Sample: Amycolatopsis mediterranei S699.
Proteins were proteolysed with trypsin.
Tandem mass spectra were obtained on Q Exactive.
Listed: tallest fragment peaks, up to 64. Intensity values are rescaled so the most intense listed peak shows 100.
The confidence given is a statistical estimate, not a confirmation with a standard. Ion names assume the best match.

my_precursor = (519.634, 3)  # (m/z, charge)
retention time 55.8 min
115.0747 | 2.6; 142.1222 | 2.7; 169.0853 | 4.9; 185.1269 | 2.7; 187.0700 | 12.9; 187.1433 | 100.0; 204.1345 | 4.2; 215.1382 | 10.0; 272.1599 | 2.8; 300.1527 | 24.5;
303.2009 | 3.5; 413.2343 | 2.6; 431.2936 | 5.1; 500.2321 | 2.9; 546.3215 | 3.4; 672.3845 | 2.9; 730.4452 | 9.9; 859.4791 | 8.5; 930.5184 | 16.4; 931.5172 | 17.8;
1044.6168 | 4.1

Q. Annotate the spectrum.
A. internal-IA = 185.1269, internal-GE = 187.0700, a2 = 187.1433, y2 = 204.1345, b2 = 215.1382, b3 = 272.1599, internal-IGE = 300.1527, y3 = 303.2009, internal-IGEL = 413.2343, y4 = 431.2936, y5 = 546.3215, y7 = 730.4452, y8 = 859.4791, y9 = 930.5184, y9 iso1 = 931.5172

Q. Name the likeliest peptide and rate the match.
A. TIGELIAEALDKVGK
Confidence in the match: 0.99

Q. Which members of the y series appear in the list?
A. y2, y3, y4, y5, y7, y8 and y9.